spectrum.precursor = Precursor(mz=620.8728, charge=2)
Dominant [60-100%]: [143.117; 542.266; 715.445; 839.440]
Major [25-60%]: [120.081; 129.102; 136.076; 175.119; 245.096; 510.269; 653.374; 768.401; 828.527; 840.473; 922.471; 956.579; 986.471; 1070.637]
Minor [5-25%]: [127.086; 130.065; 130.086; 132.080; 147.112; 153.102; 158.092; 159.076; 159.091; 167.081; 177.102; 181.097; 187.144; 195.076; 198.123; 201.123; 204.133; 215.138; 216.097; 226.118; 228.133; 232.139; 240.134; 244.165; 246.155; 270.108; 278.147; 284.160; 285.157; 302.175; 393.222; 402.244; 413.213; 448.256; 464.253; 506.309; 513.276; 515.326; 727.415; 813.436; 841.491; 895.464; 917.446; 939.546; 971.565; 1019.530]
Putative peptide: [Carbamidomethyl]-LNQISILVQR
Assignment confidence: probable
PTMs: carbamidomethylation on the N-terminus
Chemical formula: C54H97N17O16
Monoisotopic mass: 1239.7299 Da
Matched intensity: 27%
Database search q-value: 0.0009
Measured neutral mass: 1239.731 Da
Order not fixed by the main ion series: S5-I6, V8-Q9
Fragment assignments: 143.117 a1 | 715.445 y6 | 175.119 y1 | 956.579 y8 | 828.527 y7 | 1070.637 y9 | 413.213 b3 | 285.157 b2 | 939.546 y8-NH3 | 158.092 y1-NH3 | 515.326 y4 | 402.244 y3

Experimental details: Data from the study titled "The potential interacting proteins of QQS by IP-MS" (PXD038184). This sample is of Arabidopsis thaliana origin. Sample details: material: anthers; time: flower stage 12-15; extract: immunoprecipitate. The sample was digested using trypsin. Acquisition details: instrument LTQ, fragmentation HCD.